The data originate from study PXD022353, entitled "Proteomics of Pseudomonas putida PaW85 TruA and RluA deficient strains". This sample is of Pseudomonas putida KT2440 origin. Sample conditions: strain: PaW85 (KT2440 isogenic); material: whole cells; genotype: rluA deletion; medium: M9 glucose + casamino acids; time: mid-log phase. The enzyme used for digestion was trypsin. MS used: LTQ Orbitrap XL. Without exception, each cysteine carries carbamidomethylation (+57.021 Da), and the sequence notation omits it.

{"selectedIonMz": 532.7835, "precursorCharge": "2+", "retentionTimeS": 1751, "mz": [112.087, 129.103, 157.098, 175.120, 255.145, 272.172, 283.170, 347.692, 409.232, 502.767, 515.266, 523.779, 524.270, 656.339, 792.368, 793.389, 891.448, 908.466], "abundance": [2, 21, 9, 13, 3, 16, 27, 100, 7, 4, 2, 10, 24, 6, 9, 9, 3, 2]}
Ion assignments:
175.12 y1
272.17 y2
409.23 y3
283.17 y4++
347.69 y5++
908.47 y7
157.10 b2
656.34 b6
793.39 b7
255.15 y2-NH3
792.37 y6-NH3
891.45 y7-NH3
129.10 a2
523.78 precursor-H2O++
524.27 precursor-NH3++
112.09 R-NH3 immonium
Peptide call: GVVDERHPR
How sure: secure
Formula: C44H73N17O14; Error: +0.1 ppm; Explained intensity: 98%; Bond coverage: 6 of 8; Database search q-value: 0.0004; Protein: Acetolactate synthase (PP_1157, Q877U6); Organism: Pseudomonas putida; Precursor neutral mass: 1063.552 Da; Order not fixed by the main ion series: G1-V2, V3-D4